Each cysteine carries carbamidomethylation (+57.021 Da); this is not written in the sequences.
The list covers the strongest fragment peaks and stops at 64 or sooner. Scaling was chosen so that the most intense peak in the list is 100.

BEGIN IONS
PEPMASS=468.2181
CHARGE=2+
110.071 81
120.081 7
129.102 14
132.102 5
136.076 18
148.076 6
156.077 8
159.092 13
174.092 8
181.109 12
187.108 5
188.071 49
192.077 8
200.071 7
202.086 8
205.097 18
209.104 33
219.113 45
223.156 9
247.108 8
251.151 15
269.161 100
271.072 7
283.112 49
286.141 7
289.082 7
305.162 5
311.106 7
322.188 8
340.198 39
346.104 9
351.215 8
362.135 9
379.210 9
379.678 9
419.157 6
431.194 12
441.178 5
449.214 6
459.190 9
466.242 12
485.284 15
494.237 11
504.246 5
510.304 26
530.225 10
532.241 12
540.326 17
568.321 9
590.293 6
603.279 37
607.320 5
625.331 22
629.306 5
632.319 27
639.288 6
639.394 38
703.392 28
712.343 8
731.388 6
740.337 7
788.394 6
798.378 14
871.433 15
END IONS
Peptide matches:
1. M[Oxidation]YDGIAHL (0.99)
Modified residues: oxidation on M1; Elemental formula: C41H62N10O13S; Mass error: -0.2 ppm; Intensity explained: 46%; Cleavages seen: 6 of 7; Source protein: Probable arginine kinase F46H5.3 (F46H5.3, Q10454); Location: 382-389; Organism: Caenorhabditis elegans; Observed mass: 934.422 Da; Cleavage: one end was not made by the enzyme; Stretches of unproven order: G4-I5
Matched peaks: 110.071 Imm-H, 132.102 y1, 136.076 Imm-Y, 247.108 b2-CH4SO, 251.151 y2-H2O, 269.161 y2, 283.112 a2, 286.141 internal-DGI, 311.106 b2, 322.188 y3-H2O, 340.198 y3, 362.135 b3-CH4SO, 379.210 internal-GIAH, 419.157 b4-CH4SO, 510.304 y5, 532.241 b5-CH4SO, 603.279 b6-CH4SO, 607.320 y6-H2O, 625.331 y6, 740.337 b7-CH4SO, 788.394 y7

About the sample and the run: Sample origin: Caenorhabditis elegans. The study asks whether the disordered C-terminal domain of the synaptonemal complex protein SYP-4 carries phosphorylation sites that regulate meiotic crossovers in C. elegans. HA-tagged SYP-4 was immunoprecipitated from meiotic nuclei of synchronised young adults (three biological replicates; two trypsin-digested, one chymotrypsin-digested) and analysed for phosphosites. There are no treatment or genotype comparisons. Recorded for this sample: strain: syp-4::ha(ie29); gfp::cosa-1(meIs8); genotype: HA-tagged SYP-4, GFP-tagged COSA-1; material: meiotic nuclei from germline; time: young adult (48 hours after L1); medium: peptone-enriched nematode growth medium with E. coli OP50; treatment: bait: anti-HA antibody (SYP-4::HA); extract: anti-HA immunoprecipitation, in-gel digestion. The enzyme used for digestion was chymotrypsin.